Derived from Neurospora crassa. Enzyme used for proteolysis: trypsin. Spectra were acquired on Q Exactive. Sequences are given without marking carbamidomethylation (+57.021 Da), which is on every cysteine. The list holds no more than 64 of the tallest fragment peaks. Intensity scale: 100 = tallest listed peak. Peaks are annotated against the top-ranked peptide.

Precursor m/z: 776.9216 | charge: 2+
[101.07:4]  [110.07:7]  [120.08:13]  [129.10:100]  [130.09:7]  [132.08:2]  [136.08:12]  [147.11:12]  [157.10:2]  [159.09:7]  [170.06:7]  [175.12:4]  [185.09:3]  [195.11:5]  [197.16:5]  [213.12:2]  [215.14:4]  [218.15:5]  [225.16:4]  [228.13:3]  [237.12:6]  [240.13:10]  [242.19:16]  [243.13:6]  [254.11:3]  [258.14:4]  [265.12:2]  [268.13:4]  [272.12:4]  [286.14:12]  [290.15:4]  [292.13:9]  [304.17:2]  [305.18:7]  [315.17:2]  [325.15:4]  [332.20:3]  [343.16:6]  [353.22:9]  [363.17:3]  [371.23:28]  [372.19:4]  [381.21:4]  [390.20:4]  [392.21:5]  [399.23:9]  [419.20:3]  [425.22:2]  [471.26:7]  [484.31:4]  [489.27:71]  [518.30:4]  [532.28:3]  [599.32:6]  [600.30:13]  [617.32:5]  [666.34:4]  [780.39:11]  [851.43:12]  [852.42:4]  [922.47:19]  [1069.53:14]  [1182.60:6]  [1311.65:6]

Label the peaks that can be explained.
* 147.11 = y1
* 218.15 = y2
* 305.18 = y3
* 392.21 = y4
* 489.27 = y5
* 617.32 = y6
* 780.39 = y7
* 851.43 = y8
* 922.47 = y9
* 1069.53 = y10
* 1182.60 = y11
* 1311.65 = y12
* 242.19 = b2
* 371.23 = b3
* 484.31 = b4
* 129.10 = y1-H2O
* 130.09 = y1-NH3
* 471.26 = y5-H2O
* 599.32 = y6-H2O
* 600.30 = y6-NH3
* 225.16 = b2-NH3
* 353.22 = b3-H2O
* 157.10 = int(PS-CO)
* 185.09 = int(PS)
* 215.14 = int(EL-CO)
* 240.13 = int(KE-H2O)
* 243.13 = int(EL)
* 254.11 = int(PSS-H2O)
* 258.14 = int(KE)
* 272.12 = int(PSS)
* 290.15 = int(FAA)
* 292.13 = int(YQ)
* 332.20 = int(LFA)
* 343.16 = int(PSSA)
* 363.17 = int(AYQ)
* 390.20 = int(ELF)
* 518.30 = int(KELF)
* 101.07 = Imm-Q
* 120.08 = Imm-F
* 136.08 = Imm-Y

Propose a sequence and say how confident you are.
* LKELFAAYQPSSAK, 99%

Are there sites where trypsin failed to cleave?
The chain stayed uncut after K2, which makes 1.